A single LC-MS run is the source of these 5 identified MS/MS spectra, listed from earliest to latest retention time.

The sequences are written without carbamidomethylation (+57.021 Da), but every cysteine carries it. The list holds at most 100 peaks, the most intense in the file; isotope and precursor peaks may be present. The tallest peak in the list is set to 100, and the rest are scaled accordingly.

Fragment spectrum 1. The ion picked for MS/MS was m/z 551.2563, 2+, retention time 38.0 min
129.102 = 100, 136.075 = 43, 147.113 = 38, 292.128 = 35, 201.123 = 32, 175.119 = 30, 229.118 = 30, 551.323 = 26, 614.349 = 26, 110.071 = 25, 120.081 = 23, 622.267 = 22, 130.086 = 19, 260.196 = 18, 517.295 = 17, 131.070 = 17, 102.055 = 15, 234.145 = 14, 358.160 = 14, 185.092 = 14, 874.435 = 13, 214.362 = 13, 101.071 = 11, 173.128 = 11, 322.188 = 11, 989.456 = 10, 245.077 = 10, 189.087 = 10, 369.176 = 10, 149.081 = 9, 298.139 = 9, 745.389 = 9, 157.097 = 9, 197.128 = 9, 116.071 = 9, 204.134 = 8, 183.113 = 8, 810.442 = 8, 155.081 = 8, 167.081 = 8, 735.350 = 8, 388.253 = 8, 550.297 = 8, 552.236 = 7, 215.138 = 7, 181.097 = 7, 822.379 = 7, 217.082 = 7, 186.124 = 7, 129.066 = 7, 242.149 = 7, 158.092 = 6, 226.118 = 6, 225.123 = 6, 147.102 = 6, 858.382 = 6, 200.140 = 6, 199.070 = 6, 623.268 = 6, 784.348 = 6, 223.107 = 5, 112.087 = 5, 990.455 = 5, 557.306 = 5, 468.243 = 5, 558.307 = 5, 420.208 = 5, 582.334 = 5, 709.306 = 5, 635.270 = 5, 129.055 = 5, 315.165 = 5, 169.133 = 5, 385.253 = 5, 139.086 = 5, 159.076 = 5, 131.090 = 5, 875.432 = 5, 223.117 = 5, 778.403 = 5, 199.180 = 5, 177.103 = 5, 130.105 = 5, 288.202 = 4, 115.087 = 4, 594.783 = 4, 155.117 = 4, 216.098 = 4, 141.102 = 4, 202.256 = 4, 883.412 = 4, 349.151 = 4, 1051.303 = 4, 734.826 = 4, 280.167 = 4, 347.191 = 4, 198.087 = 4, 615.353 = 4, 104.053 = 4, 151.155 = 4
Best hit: (-17.03)-QAPSISDSEGK
Assignment confidence: 0.90
Elemental formula: C45H72N12O20 | Calculated mass: 1100.4986 Da | Precursor error: -0.5 ppm
Peak identities:
147.11 y1
204.13 y2
420.21 y4
622.27 y6
735.35 y7
822.38 y8
129.10 y1-H2O
130.09 y1-NH3
186.12 y2-H2O
315.17 y3-H2O
349.15 b4-H2O
155.08 a2
101.07 immonium Q
102.06 immonium E
130.11 y1-H2O M+1
131.09 y1-NH3 M+1
623.27 y6 M+1

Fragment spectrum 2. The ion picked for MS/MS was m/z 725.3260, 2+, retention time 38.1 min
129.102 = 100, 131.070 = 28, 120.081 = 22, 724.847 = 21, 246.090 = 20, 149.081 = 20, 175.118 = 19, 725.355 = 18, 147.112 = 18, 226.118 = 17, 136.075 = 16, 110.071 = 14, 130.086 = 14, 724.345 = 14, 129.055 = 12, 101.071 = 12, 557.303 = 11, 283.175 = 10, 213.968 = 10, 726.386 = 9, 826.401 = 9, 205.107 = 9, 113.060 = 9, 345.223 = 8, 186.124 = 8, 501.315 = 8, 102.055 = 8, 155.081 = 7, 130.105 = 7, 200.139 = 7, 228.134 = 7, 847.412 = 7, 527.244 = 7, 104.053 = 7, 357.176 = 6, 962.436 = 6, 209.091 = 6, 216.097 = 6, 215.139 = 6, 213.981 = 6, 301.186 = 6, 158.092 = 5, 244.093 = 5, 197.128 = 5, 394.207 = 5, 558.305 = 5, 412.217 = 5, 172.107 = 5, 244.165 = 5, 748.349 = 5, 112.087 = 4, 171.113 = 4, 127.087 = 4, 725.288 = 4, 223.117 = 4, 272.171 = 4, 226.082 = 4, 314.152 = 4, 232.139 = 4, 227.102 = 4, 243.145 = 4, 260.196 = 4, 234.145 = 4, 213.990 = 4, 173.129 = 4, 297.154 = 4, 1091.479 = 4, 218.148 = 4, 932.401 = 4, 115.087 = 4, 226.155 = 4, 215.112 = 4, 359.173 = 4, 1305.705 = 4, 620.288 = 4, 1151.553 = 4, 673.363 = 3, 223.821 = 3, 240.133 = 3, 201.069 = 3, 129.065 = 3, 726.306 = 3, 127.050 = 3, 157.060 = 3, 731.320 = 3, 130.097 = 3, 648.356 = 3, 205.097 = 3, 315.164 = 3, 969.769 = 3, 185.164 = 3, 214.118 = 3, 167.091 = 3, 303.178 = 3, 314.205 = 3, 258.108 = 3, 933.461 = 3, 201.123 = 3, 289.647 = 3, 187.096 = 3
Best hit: MNIEDVQEEQSK
Assignment confidence: 0.90
Elemental formula: C58H96N16O25S | Calculated mass: 1448.6453 Da | Precursor error: -5.4 ppm
Peak identities:
147.11 y1
234.15 y2
620.29 y5
748.35 y6
847.41 y7
962.44 y8
1091.48 y9
246.09 b2
359.17 b3
129.10 y1-H2O
130.09 y1-NH3
731.32 y6-NH3
101.07 immonium Q
102.06 immonium E
104.05 immonium M
130.11 y1-H2O M+1

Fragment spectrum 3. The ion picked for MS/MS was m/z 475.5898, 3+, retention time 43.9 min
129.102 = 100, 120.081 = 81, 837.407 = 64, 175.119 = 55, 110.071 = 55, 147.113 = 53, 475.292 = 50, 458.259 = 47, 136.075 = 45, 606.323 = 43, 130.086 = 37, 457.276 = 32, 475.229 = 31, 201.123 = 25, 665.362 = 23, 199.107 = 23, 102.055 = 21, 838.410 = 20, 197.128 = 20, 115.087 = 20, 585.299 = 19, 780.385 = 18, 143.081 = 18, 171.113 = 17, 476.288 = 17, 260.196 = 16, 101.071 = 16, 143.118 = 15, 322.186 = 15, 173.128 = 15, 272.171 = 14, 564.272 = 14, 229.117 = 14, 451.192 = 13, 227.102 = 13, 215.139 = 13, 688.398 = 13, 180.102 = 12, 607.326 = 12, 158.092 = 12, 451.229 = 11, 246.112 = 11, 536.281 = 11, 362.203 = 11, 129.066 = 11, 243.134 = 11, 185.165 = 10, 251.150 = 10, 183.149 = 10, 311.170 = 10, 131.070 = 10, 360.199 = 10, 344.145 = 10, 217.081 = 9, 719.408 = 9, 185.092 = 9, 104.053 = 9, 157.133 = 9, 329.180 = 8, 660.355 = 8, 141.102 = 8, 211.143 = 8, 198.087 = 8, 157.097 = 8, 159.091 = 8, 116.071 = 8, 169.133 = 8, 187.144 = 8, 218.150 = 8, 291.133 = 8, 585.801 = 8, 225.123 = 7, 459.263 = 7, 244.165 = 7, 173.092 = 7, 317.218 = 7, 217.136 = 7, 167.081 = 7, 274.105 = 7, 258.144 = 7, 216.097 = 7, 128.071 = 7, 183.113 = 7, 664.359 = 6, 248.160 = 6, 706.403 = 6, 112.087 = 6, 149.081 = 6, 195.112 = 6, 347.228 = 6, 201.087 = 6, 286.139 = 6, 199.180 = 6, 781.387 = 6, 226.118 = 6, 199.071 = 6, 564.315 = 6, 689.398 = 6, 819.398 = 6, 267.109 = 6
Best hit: AAIPSEHLPFSQK
Assignment confidence: 0.99
Elemental formula: C65H101N17O19 | Calculated mass: 1423.7460 Da | Precursor error: +1.1 ppm
Peak identities:
147.11 y1
362.20 y3
606.32 y5
719.41 y6
585.30 y10^2+
143.08 b2
129.10 y1-H2O
130.09 y1-NH3
258.14 y2-NH3
173.09 y3-NH3^2+
115.09 a2
451.19 internal PSEH
101.07 immonium Q
102.06 immonium E
110.07 immonium H
120.08 immonium F
585.80 y10^2+ M+1
607.33 y5 M+1
Looks chimeric with: IGDTIEFR/2 at m/z 475.75, with b2 171.11, y1 175.12, b3 286.14, y2 322.19, y3 451.23, y4 564.32, y5 665.36, y6 780.39, y7 837.41

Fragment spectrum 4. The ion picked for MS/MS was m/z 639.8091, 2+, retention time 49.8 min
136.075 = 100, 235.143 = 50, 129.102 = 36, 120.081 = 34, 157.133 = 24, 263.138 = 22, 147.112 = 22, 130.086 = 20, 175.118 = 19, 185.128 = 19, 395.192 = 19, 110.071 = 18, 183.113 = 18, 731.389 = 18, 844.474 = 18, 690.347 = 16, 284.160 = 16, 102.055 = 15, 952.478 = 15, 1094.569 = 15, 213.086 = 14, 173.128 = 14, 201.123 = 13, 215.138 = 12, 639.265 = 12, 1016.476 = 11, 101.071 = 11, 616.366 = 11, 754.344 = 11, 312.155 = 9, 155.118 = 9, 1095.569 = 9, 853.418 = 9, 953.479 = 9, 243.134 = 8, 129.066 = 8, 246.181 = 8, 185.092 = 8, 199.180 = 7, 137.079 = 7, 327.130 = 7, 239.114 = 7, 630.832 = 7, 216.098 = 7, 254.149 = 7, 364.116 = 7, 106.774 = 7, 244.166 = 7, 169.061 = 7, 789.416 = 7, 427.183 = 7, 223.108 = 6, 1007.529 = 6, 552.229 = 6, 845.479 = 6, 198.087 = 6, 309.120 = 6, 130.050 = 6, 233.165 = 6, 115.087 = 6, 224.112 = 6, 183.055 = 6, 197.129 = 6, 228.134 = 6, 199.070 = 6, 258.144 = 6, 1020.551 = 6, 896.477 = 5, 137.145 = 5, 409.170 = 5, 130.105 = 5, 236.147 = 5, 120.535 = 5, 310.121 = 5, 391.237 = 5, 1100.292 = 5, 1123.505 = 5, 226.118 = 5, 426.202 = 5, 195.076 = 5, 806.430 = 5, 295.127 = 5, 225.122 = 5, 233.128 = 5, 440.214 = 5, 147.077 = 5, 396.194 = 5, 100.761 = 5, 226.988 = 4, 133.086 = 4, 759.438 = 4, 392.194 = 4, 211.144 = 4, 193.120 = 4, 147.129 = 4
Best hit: VYYVSEM(+15.99)MLK
Assignment confidence: 0.90
Close rivals: VYYVSEMM(+15.99)LK - 0.05
Elemental formula: C58H91N11O17S2 | Calculated mass: 1277.6036 Da | Precursor error: +0.1 ppm
Peak identities for the leading candidate:
147.11 y1
391.24 y3
754.34 y6
853.42 y7
1016.48 y8
263.14 b2
426.20 b3
129.10 y1-H2O
130.09 y1-NH3
690.35 y6-CH4SO
789.42 y7-CH4SO
952.48 y8-CH4SO
235.14 a2
364.12 internal SEM(+15.99)
102.06 immonium E
136.08 immonium Y
130.11 y1-H2O M+1
137.08 immonium Y M+1
236.15 a2 M+1
953.48 y8-CH4SO M+1

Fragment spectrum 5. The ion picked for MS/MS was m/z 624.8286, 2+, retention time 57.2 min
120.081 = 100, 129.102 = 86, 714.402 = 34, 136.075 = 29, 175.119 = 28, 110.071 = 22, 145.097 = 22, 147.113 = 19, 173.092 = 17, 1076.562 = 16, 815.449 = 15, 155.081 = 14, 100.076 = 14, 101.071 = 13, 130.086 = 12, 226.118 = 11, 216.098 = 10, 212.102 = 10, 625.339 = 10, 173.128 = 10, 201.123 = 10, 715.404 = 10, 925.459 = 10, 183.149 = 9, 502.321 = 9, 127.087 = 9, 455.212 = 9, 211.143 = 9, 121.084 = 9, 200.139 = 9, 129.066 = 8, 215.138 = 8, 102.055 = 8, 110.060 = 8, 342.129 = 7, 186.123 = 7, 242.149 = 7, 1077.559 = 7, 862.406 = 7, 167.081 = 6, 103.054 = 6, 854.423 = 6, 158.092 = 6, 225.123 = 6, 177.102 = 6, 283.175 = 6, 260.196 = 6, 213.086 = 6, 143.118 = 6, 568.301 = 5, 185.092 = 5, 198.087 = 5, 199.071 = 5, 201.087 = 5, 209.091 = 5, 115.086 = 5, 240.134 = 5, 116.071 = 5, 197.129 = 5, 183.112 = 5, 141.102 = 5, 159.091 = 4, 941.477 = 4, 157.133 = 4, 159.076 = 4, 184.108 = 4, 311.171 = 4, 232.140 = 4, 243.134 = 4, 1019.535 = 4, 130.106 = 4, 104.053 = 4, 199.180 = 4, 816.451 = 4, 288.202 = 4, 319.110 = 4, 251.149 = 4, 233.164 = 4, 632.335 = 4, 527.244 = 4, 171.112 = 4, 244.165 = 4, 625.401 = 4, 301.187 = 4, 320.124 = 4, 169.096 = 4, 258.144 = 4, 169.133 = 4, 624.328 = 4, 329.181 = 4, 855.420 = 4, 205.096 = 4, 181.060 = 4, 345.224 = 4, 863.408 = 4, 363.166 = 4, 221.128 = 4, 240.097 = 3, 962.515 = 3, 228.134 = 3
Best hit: ATGGFTPDELLK
Assignment confidence: 0.99
Elemental formula: C56H89N13O19 | Calculated mass: 1247.6398 Da | Precursor error: +2.3 ppm
Peak identities:
147.11 y1
260.20 y2
502.32 y4
714.40 y6
815.45 y7
962.52 y8
1019.54 y9
1076.56 y10
173.09 b2
129.10 y1-H2O
130.09 y1-NH3
155.08 b2-H2O
212.10 b3-H2O
145.10 a2
198.09 internal TGG-H2O
216.10 internal TGG
342.13 internal PDE
363.17 internal TGGF
455.21 internal PDEL
568.30 internal PDELL
102.06 immonium E
120.08 immonium F
121.08 immonium F M+1
130.11 y1-H2O M+1
715.40 y6 M+1
816.45 y7 M+1
1077.56 y10 M+1

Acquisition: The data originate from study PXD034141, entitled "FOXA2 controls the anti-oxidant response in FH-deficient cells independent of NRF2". Sample organism: Mus musculus. Cells dual crosslinked (DSG, formaldehyde), anti-FOXA2 or IgG immunoprecipitation, on-bead trypsin digestion, C18 cleanup; Dionex UltiMate 3000 UHPLC with Q Exactive HF, DDA top 10, HCD 28%, MS1 400-1600 m/z. The sample was digested using trypsin. Data were collected with HCD fragmentation on Q Exactive HF.